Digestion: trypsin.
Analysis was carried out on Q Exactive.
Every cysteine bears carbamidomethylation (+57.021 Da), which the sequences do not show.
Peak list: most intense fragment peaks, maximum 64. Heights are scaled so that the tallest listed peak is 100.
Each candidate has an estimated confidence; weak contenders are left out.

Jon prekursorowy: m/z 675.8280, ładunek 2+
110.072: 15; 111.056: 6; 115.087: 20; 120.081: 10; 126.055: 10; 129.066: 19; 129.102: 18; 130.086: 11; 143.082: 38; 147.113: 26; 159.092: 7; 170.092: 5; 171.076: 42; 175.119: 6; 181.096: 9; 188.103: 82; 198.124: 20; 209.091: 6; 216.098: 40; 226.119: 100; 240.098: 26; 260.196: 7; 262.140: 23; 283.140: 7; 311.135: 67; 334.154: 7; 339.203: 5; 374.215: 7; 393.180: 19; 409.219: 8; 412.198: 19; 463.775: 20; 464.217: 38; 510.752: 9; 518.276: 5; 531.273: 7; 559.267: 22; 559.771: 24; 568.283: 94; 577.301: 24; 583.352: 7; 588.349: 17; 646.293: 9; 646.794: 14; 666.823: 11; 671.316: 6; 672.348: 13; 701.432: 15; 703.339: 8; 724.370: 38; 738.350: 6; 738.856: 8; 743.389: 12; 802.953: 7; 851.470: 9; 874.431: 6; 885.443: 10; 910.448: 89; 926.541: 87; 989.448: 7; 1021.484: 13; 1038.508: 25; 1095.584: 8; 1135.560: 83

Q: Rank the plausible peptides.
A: NTPQWFIAMDK
Posterior probability: 99%

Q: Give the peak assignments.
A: 226.119 -> PQ internal; 568.283 -> y9^2+; 910.448 -> y7; 1135.560 -> y9; 188.103 -> a2; 216.098 -> b2; 464.217 -> y4; 724.370 -> y6; 147.113 -> y1; 1038.508 -> y8; 577.301 -> y5; 559.771 -> y9-NH3^2+; 262.140 -> y2; 559.267 -> PQWF internal; 198.124 -> PQ-CO internal; 393.180 -> y3; 412.198 -> PQW internal; 129.102 -> y1-H2O; 672.348 -> PQWFI internal; 1021.484 -> y8-NH3; 743.389 -> PQWFIA internal; 130.086 -> y1-NH3; 666.823 -> precursor-H2O^2+; 120.081 -> F immonium; 510.752 -> y8-H2O^2+; 159.092 -> W immonium; 334.154 -> WF internal; 518.276 -> WFIA internal